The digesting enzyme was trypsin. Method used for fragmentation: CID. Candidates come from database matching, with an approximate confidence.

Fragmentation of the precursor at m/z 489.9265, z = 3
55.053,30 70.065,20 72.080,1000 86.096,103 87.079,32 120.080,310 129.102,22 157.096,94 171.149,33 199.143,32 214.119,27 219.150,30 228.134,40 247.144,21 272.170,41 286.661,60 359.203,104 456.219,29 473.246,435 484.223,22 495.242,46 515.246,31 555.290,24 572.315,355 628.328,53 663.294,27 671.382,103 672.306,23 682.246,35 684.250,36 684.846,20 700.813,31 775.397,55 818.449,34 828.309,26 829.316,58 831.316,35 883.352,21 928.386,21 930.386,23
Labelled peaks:
72.080,imm V
473.246,y4
572.315,y5
120.080,imm F
359.203,y3
86.096,imm L/I
671.382,y6
157.096,b2
286.661,y5^2
272.170,y2
228.134,b3
818.449,y7
171.149,VV-CO internal
199.143,VV internal
219.150,FV-CO internal
456.219,y4-NH3
214.119,VN internal
555.290,y5-NH3
129.102,a2
247.144,FV internal
70.065,imm P
684.846,y13^2
Peptide call: VGATGEIFVVNSPR and a sodium ion in place of a proton (+21.982 Da), position not fixed by the fragments - 0.90
Observed mass: 1466.758 Da